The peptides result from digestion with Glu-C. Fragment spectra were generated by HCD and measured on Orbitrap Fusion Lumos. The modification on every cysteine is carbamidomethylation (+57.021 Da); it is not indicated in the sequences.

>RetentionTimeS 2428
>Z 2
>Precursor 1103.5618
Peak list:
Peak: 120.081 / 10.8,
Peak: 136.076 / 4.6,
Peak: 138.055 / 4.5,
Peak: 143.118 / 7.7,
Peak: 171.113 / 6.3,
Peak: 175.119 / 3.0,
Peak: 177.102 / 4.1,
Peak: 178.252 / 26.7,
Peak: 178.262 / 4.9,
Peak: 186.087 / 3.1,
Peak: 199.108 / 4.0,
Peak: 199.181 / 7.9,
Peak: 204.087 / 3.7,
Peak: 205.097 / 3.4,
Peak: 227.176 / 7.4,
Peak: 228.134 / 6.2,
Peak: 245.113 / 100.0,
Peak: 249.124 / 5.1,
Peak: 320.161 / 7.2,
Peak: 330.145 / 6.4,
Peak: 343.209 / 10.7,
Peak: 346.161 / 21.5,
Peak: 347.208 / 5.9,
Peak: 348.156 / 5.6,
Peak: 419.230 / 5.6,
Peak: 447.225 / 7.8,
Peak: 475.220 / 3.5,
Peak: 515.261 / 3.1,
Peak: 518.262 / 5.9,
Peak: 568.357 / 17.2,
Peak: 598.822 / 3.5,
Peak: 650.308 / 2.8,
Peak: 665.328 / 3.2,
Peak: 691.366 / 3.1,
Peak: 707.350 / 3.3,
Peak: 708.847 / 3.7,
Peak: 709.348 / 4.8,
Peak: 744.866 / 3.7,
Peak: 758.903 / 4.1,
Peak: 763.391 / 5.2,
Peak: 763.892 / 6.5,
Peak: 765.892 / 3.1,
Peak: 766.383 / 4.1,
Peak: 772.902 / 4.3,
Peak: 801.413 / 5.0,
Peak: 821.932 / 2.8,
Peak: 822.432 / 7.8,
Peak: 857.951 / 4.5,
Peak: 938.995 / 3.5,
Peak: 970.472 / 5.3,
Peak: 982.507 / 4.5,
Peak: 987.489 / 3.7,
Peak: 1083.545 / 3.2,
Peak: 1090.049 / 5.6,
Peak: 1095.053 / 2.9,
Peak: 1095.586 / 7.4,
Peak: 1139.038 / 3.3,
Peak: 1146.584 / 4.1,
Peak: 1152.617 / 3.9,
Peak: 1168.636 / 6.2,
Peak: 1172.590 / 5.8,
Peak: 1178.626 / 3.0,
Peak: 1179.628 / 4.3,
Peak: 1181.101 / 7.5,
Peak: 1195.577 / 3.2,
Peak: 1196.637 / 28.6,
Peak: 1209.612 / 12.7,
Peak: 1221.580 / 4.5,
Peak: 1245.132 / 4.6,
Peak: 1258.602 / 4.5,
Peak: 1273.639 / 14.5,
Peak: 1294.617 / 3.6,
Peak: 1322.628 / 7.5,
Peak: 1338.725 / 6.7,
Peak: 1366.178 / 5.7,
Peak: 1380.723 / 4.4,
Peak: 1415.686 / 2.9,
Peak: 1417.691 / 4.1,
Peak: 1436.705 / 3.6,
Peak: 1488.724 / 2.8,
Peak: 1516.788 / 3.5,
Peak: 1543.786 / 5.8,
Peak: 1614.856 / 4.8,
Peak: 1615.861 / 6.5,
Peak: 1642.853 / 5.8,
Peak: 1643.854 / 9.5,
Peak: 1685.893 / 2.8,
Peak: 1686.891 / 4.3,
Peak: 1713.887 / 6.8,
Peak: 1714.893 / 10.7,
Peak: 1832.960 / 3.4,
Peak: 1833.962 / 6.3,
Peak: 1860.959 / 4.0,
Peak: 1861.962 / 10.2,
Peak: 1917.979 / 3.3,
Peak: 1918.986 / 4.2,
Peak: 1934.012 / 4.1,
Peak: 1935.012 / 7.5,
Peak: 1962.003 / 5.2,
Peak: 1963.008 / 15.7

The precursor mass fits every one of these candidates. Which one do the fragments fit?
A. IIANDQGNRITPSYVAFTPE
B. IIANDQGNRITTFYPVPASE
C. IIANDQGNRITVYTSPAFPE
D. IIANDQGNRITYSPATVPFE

Selected: A, IIANDQGNRITPSYVAFTPE.

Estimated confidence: confident, 99%
Explained peaks: 120.081 imm. F, 136.076 imm. Y, 199.181 a2+, 227.176 b2+, 245.113 y2+, 320.161 int. AFT, 330.145 int. PSY-H2O, 346.161 y3+, 348.156 int. PSY, 419.230 int. VAFT, 447.225 int. PSYV, 475.220 y4-H2O+, 518.262 int. PSYVA, 598.822 b11++, 665.328 int. PSYVAF, 763.391 b14-H2O++, 763.892 b14-H2O++ isotope, 821.932 b15++, 982.507 b9+, 1095.053 parent-NH3++, 1095.586 b10+, 1168.636 a11+, 1178.626 b11-H2O+, 1179.628 b11-H2O+ isotope, 1196.637 b11+, 1380.723 b13+, 1543.786 b14+, 1614.856 a15+, 1615.861 a15+ isotope, 1642.853 b15+, 1643.854 b15+ isotope, 1685.893 a16+, 1686.891 a16+ isotope, 1713.887 b16+, 1714.893 b16+ isotope, 1832.960 a17+, 1833.962 a17+ isotope, 1860.959 b17+, 1934.012 a18+, 1935.012 a18+ isotope, 1962.003 b18+